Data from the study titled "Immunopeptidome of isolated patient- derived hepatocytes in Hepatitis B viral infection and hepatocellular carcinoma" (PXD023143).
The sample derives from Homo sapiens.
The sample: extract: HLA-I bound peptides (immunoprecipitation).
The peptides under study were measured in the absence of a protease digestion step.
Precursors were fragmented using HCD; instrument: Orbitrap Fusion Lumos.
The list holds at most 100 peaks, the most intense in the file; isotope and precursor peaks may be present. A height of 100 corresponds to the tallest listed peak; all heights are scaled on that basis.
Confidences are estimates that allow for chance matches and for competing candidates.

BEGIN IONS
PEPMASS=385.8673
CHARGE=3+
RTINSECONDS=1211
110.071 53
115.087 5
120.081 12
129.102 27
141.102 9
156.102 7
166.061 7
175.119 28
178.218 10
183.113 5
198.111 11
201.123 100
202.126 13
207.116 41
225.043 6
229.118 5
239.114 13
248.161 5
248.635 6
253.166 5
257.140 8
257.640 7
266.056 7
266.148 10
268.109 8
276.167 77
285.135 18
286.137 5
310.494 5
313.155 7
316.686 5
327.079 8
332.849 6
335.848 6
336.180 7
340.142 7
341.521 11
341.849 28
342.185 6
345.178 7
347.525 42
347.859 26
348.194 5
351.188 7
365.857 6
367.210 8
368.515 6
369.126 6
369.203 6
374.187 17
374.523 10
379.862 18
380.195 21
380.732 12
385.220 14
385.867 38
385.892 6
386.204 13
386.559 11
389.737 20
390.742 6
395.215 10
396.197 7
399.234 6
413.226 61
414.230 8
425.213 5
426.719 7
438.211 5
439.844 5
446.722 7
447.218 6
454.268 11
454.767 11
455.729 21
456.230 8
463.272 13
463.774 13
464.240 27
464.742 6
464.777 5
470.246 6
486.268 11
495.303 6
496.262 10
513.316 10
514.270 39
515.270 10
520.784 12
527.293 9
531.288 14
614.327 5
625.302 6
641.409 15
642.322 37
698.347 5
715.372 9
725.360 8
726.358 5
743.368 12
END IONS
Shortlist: {"DLREQTHTR": 0.98}
Mods: none
Chemical formula: C46H78N18O17
Calculated mass: 1154.5792 Da
Error: +0.7 ppm
Intensity explained: 57%
Bond coverage: 6 of 8
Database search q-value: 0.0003
Measured neutral mass: 1154.580 Da
Stretches of unproven order: R3-Q5
Peak labels: 110.071 H immonium, 175.119 y1, 198.111 y3-H2O²⁺, 201.123 a2, 202.126 a2 iso1, 207.116 y3²⁺, 229.118 b2, 239.114 int TH, 248.635 y4-H2O²⁺, 276.167 y2, 313.155 b5-NH3²⁺, 347.525 y8³⁺, 347.859 y8³⁺ iso1, 348.194 y8³⁺ iso2, 367.210 b3-H2O, 379.862 precursor-H2O³⁺, 380.195 precursor-NH3³⁺, 385.867 precursor³⁺, 386.204 precursor³⁺ iso1, 395.215 y3-H2O, 396.197 y3-NH3, 399.234 int LRE, 413.226 y3, 414.230 y3 iso1, 455.729 y7-NH3²⁺, 456.230 y7-NH3²⁺ iso1, 464.240 y7²⁺, 464.742 y7²⁺ iso1, 496.262 y4-H2O, 520.784 y8²⁺, 527.293 int LREQ, 614.327 a5, 642.322 b5, 715.372 a6, 725.360 b6-H2O, 726.358 b6-H2O iso1, 743.368 b6